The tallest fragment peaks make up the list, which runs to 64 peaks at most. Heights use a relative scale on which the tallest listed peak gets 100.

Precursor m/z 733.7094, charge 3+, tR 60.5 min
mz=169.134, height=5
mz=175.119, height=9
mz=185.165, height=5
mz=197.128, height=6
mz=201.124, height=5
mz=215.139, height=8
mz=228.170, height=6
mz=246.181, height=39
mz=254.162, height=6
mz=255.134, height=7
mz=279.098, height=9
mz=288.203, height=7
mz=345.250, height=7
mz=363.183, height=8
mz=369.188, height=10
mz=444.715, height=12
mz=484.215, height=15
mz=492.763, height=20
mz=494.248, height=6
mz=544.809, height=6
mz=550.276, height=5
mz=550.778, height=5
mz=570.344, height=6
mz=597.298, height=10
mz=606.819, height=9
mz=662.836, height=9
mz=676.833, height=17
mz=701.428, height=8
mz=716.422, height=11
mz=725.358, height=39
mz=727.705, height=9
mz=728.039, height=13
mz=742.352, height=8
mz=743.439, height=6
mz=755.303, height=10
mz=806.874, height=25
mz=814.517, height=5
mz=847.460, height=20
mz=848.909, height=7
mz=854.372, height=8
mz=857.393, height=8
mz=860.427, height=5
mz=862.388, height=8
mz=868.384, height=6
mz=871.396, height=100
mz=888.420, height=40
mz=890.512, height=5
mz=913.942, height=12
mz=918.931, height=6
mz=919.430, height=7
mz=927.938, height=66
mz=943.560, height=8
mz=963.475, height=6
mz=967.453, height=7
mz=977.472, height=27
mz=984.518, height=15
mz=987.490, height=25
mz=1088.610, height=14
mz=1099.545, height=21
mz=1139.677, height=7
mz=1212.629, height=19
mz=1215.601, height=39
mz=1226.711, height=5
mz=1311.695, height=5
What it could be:
1. RPDDLQYVLDHMEELVVK, probability 99%
Formula: C97H155N25O31S; Monoisotopic mass: 2198.1042 Da; Precursor error: +1.0 ppm; Matched intensity: 78%; Bond coverage: 15 of 17; Protein match: Circularly permuted type 2 ATP-grasp protein (H16_A1180, Q0KCF0); Location: 368-385; Protein's organism: Cupriavidus necator; Observed mass: 2198.106 Da
Ion assignments:
228.17	y2-H2O+
246.18	y2+
254.16	b2+
345.25	y3+
363.18	b6++
369.19	b3+
444.72	b7++
484.22	b4+
492.76	y8++
494.25	b8++
550.28	y9++
550.78	y9++ isotope
570.34	y5-NH3+
597.30	b5+
606.82	y10++
676.83	b11++
716.42	y6+
725.36	b6+
727.71	prec-H2O+++
728.04	prec-NH3+++
742.35	b12++
806.87	b13++
847.46	y7+
860.43	a7+
862.39	b14-H2O++
871.40	b14++
888.42	b7+
918.93	b15-H2O++
919.43	b15-NH3++
927.94	b15++
977.47	b16++
984.52	y8+
987.49	b8+
1099.55	y9+
1212.63	y10+
1215.60	b10+
1311.70	y11+

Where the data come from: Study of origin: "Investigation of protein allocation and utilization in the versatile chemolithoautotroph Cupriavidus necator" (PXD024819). The material is from Cupriavidus necator H16. Sample conditions: strain: H16 (DSM 428); genome: GCA_000009285.2; material: whole cells; setting: chemostat steady state; medium: minimal medium, ammonium limitation (fructose carbon source); dilution rate: 0.20 per hour. Enzyme used for proteolysis: trypsin. The peptide ions were fragmented by HCD; the mass spectrometer was Q Exactive HF.